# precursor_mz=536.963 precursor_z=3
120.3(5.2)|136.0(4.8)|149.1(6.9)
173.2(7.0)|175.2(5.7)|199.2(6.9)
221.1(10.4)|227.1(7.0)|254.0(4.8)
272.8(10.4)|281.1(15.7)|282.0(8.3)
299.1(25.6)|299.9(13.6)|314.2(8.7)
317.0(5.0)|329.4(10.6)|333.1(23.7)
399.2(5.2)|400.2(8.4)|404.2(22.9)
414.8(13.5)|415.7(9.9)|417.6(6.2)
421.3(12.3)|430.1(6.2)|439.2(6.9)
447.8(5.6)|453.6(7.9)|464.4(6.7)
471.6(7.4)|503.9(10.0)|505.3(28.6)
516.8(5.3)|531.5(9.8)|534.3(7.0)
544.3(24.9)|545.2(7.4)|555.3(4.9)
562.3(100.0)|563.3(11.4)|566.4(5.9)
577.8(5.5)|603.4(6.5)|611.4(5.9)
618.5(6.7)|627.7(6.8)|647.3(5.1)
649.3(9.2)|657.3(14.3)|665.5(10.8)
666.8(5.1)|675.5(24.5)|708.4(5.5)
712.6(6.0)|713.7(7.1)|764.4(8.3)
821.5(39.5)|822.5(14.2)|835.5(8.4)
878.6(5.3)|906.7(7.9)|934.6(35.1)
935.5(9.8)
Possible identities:
#1 VAHLLDDGLLGTAGTR (99%)
Modifications: none | Chemical formula: C69H117N21O23 | Monoisotopic mass: 1607.8631 Da | Share of listed intensity explained: 49% | Protein match: Hydrogenobyrinate a,c-diamide synthase (cobB, A0AAX3WK85) | Location: 369-384 | Observed mass: 1607.867 Da | Residues the ladder does not order: V1-L4, G14-T15
Fragment annotation:
  175.2 y1
  333.1 y3
  404.2 y4
  421.3 b4
  505.3 y5
  534.3 b5
  562.3 y6
  563.3 y6 13C
  603.4 b12^2
  649.3 b6
  657.3 y7-H2O
  675.5 y7
  764.4 b7
  821.5 b8
  822.5 b8 13C
  934.6 b9
  935.5 b9 13C

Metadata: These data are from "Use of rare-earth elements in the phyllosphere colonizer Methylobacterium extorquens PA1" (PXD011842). Sample species: Methylorubrum extorquens PA1. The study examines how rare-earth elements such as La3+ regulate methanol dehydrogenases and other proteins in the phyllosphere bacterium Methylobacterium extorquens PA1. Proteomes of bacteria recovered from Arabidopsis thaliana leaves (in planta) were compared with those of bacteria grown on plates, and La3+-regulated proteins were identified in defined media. Digest: trypsin. Setup: Orbitrap Fusion, HCD. Expect fragment mass errors of up to 0.5 m/z.